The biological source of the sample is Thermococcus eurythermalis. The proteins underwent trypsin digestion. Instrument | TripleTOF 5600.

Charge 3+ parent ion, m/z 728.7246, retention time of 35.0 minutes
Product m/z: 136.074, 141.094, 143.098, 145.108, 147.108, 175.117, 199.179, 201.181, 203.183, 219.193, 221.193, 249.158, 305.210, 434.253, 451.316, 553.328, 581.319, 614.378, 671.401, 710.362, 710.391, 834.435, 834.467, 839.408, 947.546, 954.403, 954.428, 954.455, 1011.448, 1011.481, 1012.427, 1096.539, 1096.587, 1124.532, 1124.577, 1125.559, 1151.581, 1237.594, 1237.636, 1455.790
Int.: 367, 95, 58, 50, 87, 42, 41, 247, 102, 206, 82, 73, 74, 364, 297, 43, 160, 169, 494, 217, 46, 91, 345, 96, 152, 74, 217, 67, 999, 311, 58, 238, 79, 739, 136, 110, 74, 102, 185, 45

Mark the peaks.
Y immonium 136.07
cleaved tag 305.21
b1 434.25
y1 451.32
a2 553.33
b2 581.32
y2 614.38
y3 671.40
b3 710.36
y4 834.47
b4 839.41
y5 947.55
b5 954.43
b6 1011.45
a7 1096.54
b7 1124.53

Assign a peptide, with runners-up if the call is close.
[iTRAQ8plex]-EFEEDGIILYGYK[iTRAQ8plex] [99%]

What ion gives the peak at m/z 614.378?
The annotation at m/z 614.378 is y2, which stands for the last 2 residues (YK), charge 1+.